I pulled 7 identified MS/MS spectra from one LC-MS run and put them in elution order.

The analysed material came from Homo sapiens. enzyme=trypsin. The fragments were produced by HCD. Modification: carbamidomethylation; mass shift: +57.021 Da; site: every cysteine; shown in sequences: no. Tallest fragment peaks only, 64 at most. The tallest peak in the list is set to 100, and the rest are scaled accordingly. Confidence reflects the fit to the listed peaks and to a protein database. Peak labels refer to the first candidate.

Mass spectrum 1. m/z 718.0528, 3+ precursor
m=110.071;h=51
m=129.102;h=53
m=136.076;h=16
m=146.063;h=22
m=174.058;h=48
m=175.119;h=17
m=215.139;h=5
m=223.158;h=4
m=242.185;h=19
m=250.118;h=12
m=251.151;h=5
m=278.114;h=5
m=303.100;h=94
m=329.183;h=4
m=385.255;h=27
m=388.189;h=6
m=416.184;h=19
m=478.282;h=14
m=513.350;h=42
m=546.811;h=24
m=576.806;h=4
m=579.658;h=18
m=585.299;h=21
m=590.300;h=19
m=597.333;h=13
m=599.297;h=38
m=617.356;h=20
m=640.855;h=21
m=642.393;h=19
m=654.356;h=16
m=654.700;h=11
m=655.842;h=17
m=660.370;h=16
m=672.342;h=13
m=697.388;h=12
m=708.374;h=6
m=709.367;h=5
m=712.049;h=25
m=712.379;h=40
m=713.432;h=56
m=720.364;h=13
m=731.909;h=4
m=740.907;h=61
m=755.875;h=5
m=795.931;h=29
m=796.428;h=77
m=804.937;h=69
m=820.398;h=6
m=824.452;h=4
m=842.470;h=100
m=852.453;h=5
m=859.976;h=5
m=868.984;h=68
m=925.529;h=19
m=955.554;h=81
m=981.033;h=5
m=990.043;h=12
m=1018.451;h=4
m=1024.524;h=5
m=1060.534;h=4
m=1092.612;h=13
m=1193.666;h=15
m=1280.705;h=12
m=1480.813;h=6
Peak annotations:
| m/z | ion |
|---|---|
| 110.071 | imm. H |
| 146.063 | a1 |
| 174.058 | b1 |
| 175.119 | y1 |
| 242.185 | internal-LK |
| 251.151 | internal-HL |
| 303.100 | b2 |
| 329.183 | internal-QSL |
| 385.255 | y3 |
| 388.189 | a3 |
| 416.184 | b3 |
| 478.282 | y8++ |
| 513.350 | y4 |
| 546.811 | y9++ |
| 579.658 | y15+++ |
| 590.300 | b10-H2O++ |
| 597.333 | y10++ |
| 599.297 | b10++ |
| 617.356 | y16+++ |
| 640.855 | y11++ |
| 642.393 | y5 |
| 655.842 | b11++ |
| 660.370 | y17+++ |
| 672.342 | b5 |
| 697.388 | y12++ |
| 712.049 | precursor-H2O+++ |
| 712.379 | precursor-NH3+++ |
| 713.432 | y6 |
| 720.364 | b12++ |
| 731.909 | y13-H2O++ |
| 740.907 | y13++ |
| 755.875 | b13++ |
| 795.931 | y14-H2O++ |
| 796.428 | y14-NH3++ |
| 804.937 | y14++ |
| 820.398 | b14++ |
| 824.452 | y7-H2O |
| 842.470 | y7 |
| 859.976 | y15-H2O++ |
| 868.984 | y15++ |
| 925.529 | y16++ |
| 955.554 | y8 |
| 981.033 | y17-H2O++ |
| 990.043 | y17++ |
| 1060.534 | b9 |
| 1092.612 | y9 |
| 1193.666 | y10 |
| 1280.705 | y11 |
| 1480.813 | y13 |
Top candidate: (+42.01)-MELKQSLSTHLEAEKPLR
ID confidence: near certain, 99%
Modifications: acetylation on the N-terminus; Molecular formula: C93H158N26O30S; Mass error: +0.4 ppm; Explained intensity: 89%; Order not fixed by the main ion series: P16-L17

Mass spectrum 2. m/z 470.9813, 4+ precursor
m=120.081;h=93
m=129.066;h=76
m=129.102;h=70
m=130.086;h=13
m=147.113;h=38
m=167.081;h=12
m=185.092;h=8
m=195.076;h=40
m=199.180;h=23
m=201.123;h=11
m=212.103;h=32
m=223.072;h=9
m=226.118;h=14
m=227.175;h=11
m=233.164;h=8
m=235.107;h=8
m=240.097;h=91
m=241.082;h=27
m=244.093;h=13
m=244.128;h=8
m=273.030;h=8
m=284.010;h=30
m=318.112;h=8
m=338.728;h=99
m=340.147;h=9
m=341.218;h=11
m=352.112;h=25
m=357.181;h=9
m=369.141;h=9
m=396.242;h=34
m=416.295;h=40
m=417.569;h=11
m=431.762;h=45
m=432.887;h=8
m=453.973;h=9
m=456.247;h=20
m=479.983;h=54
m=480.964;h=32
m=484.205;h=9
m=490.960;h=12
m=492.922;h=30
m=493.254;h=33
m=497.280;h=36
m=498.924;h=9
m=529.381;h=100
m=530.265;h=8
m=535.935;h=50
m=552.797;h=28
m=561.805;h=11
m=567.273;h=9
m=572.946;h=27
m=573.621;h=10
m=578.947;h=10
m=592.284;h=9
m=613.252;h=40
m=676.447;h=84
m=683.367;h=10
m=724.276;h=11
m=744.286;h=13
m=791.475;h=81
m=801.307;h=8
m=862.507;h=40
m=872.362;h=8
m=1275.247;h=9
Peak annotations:
| m/z | ion |
|---|---|
| 120.081 | imm. F |
| 129.102 | y1-H2O |
| 130.086 | y1-NH3 |
| 147.113 | y1 |
| 240.097 | b2-H2O |
| 241.082 | b2-NH3 |
| 244.128 | internal-DK |
| 318.112 | internal-MAD |
| 338.728 | y5++ |
| 369.141 | b3-H2O |
| 396.242 | y6++ |
| 416.295 | y3 |
| 417.569 | y10+++ |
| 431.762 | y7++ |
| 497.280 | y8++ |
| 498.924 | y12+++ |
| 529.381 | y4 |
| 552.797 | y9-H2O++ |
| 561.805 | y9++ |
| 676.447 | y5 |
| 683.367 | y11++ |
| 791.475 | y6 |
| 862.507 | y7 |
Top candidate: EQEEDKEMADFLRIK
ID confidence: near certain, 99%
Modifications: none; Molecular formula: C80H129N21O29S; Mass error: -1.3 ppm; Explained intensity: 56%; Order not fixed by the main ion series: E1-E3, R13-I14

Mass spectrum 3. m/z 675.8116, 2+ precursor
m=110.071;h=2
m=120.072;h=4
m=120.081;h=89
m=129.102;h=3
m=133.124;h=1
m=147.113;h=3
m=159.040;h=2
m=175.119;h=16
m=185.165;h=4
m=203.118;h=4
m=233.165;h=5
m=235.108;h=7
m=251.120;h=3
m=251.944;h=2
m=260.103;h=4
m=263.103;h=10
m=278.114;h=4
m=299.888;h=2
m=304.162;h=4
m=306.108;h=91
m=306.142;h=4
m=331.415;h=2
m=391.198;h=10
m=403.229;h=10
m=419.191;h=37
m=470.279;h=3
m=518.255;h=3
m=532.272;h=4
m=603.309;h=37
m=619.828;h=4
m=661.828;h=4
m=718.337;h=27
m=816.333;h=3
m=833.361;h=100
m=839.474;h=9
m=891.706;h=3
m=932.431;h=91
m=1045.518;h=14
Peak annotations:
| m/z | ion |
|---|---|
| 120.081 | imm. F |
| 159.040 | b1 |
| 175.119 | y1 |
| 278.114 | a2 |
| 304.162 | y2 |
| 306.108 | b2 |
| 391.198 | a3 |
| 403.229 | y3 |
| 419.191 | b3 |
| 518.255 | b4 |
| 532.272 | y4 |
| 603.309 | y5 |
| 718.337 | y6 |
| 816.333 | y7-NH3 |
| 833.361 | y7 |
| 932.431 | y8 |
| 1045.518 | y9 |
Top candidate: (+43.01)-DFLVDDAEVER
ID confidence: near certain, 99%
Modifications: carbamylation on the N-terminus; Molecular formula: C57H87N15O23; Mass error: -0.9 ppm; Explained intensity: 87%; Order not fixed by the main ion series: none

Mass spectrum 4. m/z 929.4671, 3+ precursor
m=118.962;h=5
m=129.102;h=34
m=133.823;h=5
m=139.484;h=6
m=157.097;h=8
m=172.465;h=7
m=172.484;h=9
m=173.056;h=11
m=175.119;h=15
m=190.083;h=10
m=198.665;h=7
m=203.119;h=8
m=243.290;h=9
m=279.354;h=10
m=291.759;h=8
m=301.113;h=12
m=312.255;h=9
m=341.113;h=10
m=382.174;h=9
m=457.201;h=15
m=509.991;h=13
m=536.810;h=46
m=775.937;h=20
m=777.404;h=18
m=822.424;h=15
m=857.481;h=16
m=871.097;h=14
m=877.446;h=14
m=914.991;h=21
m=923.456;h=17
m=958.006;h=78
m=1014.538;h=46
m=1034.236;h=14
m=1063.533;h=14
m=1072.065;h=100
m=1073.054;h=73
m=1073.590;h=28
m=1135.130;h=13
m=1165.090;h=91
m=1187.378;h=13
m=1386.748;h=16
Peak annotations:
| m/z | ion |
|---|---|
| 129.102 | a2 |
| 157.097 | b2 |
| 173.056 | internal-DG |
| 175.119 | y1 |
| 301.113 | internal-DGQ |
| 457.201 | b5 |
| 536.810 | y9++ |
| 775.937 | y13++ |
| 857.481 | y14++ |
| 923.456 | precursor-NH3+++ |
| 958.006 | y16++ |
| 1014.538 | y17++ |
| 1063.533 | y18-NH3++ |
| 1072.065 | y18++ |
| 1165.090 | y19++ |
Top candidate: GVDGQWDLSNYHLLDLGRPHHSIR selected as M+1
ID confidence: very likely, 90%
Modifications: none; Molecular formula: C123H185N39O36; Explained intensity: 59%; Order not fixed by the main ion series: G1-V2, D3-Q5, S9-N10, H12-D15, L16-I23

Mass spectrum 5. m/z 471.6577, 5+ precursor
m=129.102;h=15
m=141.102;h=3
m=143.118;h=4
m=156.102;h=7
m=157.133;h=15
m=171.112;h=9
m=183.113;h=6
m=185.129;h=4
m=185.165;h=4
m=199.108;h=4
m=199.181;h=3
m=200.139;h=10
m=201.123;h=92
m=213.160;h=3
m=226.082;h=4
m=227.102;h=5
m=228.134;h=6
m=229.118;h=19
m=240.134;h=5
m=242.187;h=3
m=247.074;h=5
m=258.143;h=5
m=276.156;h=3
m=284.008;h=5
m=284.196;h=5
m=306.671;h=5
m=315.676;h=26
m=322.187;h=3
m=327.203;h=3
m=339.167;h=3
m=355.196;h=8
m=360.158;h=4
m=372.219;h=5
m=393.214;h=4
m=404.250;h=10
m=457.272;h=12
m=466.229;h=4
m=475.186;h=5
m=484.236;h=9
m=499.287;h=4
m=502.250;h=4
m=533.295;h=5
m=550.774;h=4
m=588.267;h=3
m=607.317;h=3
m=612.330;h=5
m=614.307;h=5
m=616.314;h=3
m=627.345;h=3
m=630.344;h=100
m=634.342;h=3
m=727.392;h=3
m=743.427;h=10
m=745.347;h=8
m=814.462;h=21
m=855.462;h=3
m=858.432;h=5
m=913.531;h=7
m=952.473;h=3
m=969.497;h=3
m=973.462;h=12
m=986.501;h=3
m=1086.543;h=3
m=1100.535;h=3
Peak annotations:
| m/z | ion |
|---|---|
| 129.102 | y1-H2O |
| 143.118 | internal-VA-CO |
| 157.133 | internal-AI-CO |
| 171.112 | internal-VA |
| 185.129 | internal-AI |
| 185.165 | internal-LV-CO |
| 199.108 | internal-PE-CO |
| 200.139 | internal-NL-CO |
| 201.123 | a2 |
| 213.160 | internal-LV |
| 227.102 | internal-PE |
| 228.134 | internal-NL |
| 229.118 | b2 |
| 242.187 | internal-LK |
| 247.074 | internal-MD |
| 258.143 | y2-H2O |
| 276.156 | y2 |
| 284.196 | internal-LVA |
| 306.671 | y5-H2O++ |
| 315.676 | y5++ |
| 327.203 | internal-NLV |
| 355.196 | internal-PEK |
| 360.158 | b3 |
| 372.219 | y6++ |
| 404.250 | y3 |
| 457.272 | y8++ |
| 475.186 | b4 |
| 484.236 | internal-PEKE |
| 499.287 | internal-LKQE |
| 533.295 | y4 |
| 588.267 | b5 |
| 612.330 | y5-H2O |
| 630.344 | y5 |
| 743.427 | y6 |
| 814.462 | y7 |
| 913.531 | y8 |
| 973.462 | b8 |
| 1086.543 | b9 |
Top candidate: DIMDLKQELQNLVAIPEKEK
ID confidence: near certain, 99%
Modifications: none; Molecular formula: C103H176N26O34S; Mass error: -1.8 ppm; Explained intensity: 82%; Order not fixed by the main ion series: D1-I2, K6-E8, Q10-L12, E19-K20

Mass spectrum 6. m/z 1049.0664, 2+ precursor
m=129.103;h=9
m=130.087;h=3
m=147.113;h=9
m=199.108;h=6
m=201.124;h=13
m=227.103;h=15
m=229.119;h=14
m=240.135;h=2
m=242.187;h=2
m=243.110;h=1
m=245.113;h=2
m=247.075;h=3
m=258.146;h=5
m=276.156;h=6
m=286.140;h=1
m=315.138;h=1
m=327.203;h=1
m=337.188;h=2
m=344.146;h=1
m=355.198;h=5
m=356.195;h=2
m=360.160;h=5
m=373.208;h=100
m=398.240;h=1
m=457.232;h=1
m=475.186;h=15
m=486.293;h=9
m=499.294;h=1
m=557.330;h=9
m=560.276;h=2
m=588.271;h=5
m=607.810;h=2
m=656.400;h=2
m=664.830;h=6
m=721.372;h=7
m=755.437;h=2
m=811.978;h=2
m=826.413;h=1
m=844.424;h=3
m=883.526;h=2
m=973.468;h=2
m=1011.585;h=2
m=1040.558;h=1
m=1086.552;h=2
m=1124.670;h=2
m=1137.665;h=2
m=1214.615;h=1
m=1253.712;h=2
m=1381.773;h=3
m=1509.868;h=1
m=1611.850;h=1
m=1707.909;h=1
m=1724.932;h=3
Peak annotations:
| m/z | ion |
|---|---|
| 129.103 | y1-H2O |
| 130.087 | y1-NH3 |
| 147.113 | y1 |
| 199.108 | internal-PE-CO |
| 201.124 | a2 |
| 227.103 | internal-PE |
| 229.119 | b2 |
| 242.187 | internal-LK |
| 243.110 | internal-QN |
| 247.075 | internal-MD |
| 258.146 | y2-H2O |
| 276.156 | y2 |
| 327.203 | internal-NLV |
| 355.198 | y3-H2O |
| 356.195 | internal-LQN |
| 360.160 | b3 |
| 373.208 | y3 |
| 398.240 | internal-NLVA |
| 475.186 | b4 |
| 486.293 | y4 |
| 557.330 | y5 |
| 560.276 | a5 |
| 588.271 | b5 |
| 607.810 | b10++ |
| 656.400 | y6 |
| 664.830 | b11++ |
| 721.372 | b12++ |
| 755.437 | y13++ |
| 811.978 | y14++ |
| 826.413 | b7-H2O |
| 844.424 | b7 |
| 883.526 | y8 |
| 973.468 | b8 |
| 1011.585 | y9 |
| 1040.558 | precursor-NH3++ |
| 1086.552 | b9 |
| 1124.670 | y10 |
| 1214.615 | b10 |
| 1253.712 | y11 |
| 1381.773 | y12 |
| 1509.868 | y13 |
| 1611.850 | b14 |
| 1707.909 | b15-NH3 |
| 1724.932 | b15 |
Top candidate: DIMDLKQELQNLVAIPEK
ID confidence: near certain, 99%
Modifications: none; Molecular formula: C92H157N23O30S; Mass error: -0.2 ppm; Explained intensity: 96%; Order not fixed by the main ion series: D1-I2

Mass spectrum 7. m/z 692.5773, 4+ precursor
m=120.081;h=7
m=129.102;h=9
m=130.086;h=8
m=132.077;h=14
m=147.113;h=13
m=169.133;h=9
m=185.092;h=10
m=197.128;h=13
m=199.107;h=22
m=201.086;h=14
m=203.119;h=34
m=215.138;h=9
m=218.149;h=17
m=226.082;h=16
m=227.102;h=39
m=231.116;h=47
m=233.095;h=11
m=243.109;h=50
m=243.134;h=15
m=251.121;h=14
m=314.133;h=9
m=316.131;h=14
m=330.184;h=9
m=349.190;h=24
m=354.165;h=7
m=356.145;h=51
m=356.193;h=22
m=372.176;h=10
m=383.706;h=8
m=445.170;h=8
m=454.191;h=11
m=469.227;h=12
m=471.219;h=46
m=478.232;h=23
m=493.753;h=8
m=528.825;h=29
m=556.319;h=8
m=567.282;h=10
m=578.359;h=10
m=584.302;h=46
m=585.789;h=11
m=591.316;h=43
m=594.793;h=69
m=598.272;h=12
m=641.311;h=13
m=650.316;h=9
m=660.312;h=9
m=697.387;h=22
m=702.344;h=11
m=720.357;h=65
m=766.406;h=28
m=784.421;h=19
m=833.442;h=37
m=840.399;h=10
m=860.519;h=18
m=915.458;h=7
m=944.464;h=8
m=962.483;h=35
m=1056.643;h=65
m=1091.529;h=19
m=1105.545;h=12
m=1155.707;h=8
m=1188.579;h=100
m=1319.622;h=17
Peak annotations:
| m/z | ion |
|---|---|
| 129.102 | y1-H2O |
| 130.086 | y1-NH3 |
| 147.113 | y1 |
| 199.107 | internal-PE-CO |
| 201.086 | internal-AE |
| 215.138 | internal-EI-CO |
| 218.149 | y2 |
| 226.082 | b2-NH3 |
| 227.102 | internal-PE |
| 233.095 | internal-TM |
| 243.109 | b2 |
| 243.134 | internal-EI |
| 349.190 | y3 |
| 354.165 | internal-EEI-H2O |
| 356.145 | internal-PEE |
| 356.193 | b3 |
| 372.176 | internal-EEI |
| 454.191 | b4-NH3 |
| 469.227 | internal-PEEI |
| 471.219 | b4 |
| 478.232 | y4 |
| 584.302 | b5 |
| 585.789 | y10-H2O++ |
| 591.316 | y5 |
| 594.793 | y10++ |
| 598.272 | internal-PEEIE |
| 660.312 | y11++ |
| 697.387 | b6 |
| 702.344 | y6-H2O |
| 720.357 | y6 |
| 766.406 | b7-H2O |
| 784.421 | b7 |
| 833.442 | y7 |
| 915.458 | b8 |
| 962.483 | y8 |
| 1091.529 | y9 |
| 1188.579 | y10 |
| 1319.622 | y11 |
Top candidate: NQLDIISMAETTMMPEEIELEMAK
ID confidence: near certain, 99%
Modifications: none; Molecular formula: C116H195N27O42S4; Mass error: -1.3 ppm; Explained intensity: 71%; Order not fixed by the main ion series: N1-Q2, A9-M13